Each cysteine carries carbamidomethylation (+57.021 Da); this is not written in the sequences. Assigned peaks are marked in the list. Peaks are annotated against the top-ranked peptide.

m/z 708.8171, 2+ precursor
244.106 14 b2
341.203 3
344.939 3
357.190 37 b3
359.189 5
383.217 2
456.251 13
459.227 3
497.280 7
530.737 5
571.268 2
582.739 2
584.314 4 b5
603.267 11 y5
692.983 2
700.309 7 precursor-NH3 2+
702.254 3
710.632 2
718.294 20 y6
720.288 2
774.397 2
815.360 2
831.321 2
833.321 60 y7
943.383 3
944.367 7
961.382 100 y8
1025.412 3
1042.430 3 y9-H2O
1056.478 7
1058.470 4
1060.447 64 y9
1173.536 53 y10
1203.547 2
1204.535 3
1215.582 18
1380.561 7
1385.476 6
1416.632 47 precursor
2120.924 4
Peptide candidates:
1) GWLVQDDEDPSR: 99%
Chemical formula: C60H89N17O23 | Calculated monoisotopic mass: 1415.6317 Da | Share of listed intensity explained: 77% | Backbone bonds with an ion: 6 of 11 | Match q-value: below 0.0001 | Protein's organism: Periconia digitata | Order not fixed by the main ion series: G1-W2, E8-R12

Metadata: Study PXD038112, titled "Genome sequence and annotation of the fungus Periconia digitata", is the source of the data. Sample: Periconia digitata. Experimental condition: strain: Y3 (CNCM I-4278); material: mycelium. Digest: trypsin. The spectra were recorded on timsTOF Pro.